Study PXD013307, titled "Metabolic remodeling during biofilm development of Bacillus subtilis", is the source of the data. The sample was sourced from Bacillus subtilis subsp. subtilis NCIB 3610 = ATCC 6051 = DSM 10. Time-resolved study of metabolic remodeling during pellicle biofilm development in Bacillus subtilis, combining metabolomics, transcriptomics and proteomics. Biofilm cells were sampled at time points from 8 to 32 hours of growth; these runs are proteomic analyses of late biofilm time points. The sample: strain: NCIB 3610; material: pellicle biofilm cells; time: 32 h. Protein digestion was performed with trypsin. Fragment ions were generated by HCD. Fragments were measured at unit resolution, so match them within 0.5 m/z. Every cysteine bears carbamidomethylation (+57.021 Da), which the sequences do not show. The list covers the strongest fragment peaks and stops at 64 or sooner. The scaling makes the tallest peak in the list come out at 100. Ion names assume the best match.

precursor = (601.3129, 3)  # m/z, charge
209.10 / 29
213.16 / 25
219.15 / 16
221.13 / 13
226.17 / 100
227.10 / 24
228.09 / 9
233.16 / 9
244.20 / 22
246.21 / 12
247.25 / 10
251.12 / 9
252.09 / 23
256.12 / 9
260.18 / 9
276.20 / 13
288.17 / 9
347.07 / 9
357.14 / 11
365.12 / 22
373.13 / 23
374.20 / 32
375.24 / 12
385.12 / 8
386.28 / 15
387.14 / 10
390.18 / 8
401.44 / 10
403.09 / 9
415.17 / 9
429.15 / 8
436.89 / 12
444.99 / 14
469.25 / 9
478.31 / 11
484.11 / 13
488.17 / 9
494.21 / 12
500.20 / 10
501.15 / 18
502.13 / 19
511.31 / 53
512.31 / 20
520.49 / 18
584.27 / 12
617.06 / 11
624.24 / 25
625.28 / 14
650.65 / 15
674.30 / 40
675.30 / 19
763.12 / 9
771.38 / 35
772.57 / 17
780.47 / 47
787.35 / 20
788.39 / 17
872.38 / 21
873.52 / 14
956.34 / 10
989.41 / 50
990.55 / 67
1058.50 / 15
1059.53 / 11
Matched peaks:
  260.18 y2 +LK
  374.20 y3 +N
  511.31 y4 +H
  624.24 y5 +I
  771.38 y6 +F
  872.38 y7 +T
  436.89 y7++
  501.15 y8++ +E
  1058.50 y9 +G
  244.20 b2 +DK
  469.25 b4 +PQ
  401.44 b7++ +FQG
  357.14 y3-NH3
  494.21 y4-NH3
  226.17 b2-H2O or b4-H2O++
  512.31 y4 iso1
  772.57 y6 iso1
  873.52 y7 iso1
  1059.53 y9 iso1
Sequence: DKPQFQGETFIHNLK, 99%
Mods: none; Molecular formula: C82H124N22O24; Calculated monoisotopic mass: 1800.9159 Da; Error: +0.5 ppm; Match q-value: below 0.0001; Organism: Bacillus subtilis; Order taken from the database: D1-K2, P3-Q4, F5-Q6, L14-K15